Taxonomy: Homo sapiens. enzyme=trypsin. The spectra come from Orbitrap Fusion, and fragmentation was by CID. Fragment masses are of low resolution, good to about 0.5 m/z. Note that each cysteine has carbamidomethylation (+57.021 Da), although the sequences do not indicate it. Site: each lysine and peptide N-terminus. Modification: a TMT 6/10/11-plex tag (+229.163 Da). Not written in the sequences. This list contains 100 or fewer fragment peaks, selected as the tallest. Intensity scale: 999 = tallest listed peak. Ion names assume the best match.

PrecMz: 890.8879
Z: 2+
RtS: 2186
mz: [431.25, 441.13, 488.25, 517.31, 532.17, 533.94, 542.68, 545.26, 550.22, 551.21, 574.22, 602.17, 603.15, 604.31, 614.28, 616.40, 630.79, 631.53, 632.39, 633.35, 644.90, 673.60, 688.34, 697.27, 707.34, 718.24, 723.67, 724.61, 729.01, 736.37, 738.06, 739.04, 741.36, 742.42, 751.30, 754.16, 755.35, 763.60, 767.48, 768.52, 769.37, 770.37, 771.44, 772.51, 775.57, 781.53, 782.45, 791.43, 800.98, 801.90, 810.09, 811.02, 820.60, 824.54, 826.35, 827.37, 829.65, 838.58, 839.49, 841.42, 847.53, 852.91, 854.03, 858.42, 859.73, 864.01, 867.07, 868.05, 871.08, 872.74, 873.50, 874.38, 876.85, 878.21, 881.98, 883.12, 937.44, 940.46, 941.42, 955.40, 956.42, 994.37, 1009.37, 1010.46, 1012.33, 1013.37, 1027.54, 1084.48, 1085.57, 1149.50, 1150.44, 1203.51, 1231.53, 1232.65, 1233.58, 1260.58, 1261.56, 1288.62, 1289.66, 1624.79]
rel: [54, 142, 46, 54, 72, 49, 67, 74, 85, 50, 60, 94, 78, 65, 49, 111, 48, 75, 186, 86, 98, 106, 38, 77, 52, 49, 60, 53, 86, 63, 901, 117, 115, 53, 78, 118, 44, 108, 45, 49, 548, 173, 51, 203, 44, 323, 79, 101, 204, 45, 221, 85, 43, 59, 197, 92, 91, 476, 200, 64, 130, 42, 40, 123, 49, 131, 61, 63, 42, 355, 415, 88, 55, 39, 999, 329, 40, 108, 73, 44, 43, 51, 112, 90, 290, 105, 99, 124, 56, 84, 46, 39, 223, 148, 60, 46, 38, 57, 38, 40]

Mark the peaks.
550.22 y7, 697.27 y8 +F, 754.16 y9 +G, 841.42 y10 +S, 955.40 y12 +GG, 1012.33 y13 +G, 1149.50 y14 +H, 431.25 b3 +GGS, 488.25 b4 +G, 545.26 b5 +G, 632.39 b6 +S, 769.37 b7 +H, 826.35 b8 +G, 940.46 b10 +GG, 1027.54 b11 +S, 1084.48 b12 +G, 1231.53 b13 +F, 616.40 b13(2+), 1288.62 b14 +G, 644.90 b14(2+), 738.06 b16(2+) +GE, 781.53 b17(2+) +S, 838.58 b19(2+) +GG, 532.17 y7-H2O, 994.37 y13-H2O, 614.28 b6-H2O, 751.30 b7-H2O, 1009.37 b11-H2O, 517.31 a5, 741.36 a7, 1203.51 a13, 1260.58 a14, 881.98 prec-H2O(2+), 633.35 b6 M+1, 755.35 y9 M+1, 770.37 b7 M+1, 827.37 b8 M+1, 941.42 b10 M+1, 1010.46 b11-H2O M+1, 1013.37 y13 M+1, 1085.57 b12 M+1, 1150.44 y14 M+1, 1232.65 b13 M+1, 1289.66 b14 M+1

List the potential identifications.
GGSGGSHGGGSGFGGESGGS
Confidence: 99%
Alternative assignments: none close

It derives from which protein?
Keratin, type I cytoskeletal 9 (KRT9, P35527), residues 580 to 599.

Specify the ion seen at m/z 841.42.
The m/z 841.42 peak is y10, meaning the last 10 residues (SGFGGESGGS), charge 1+.

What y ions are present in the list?
y7, y8, y9, y10, y12, y13 and y14.

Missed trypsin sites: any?
No missed sites.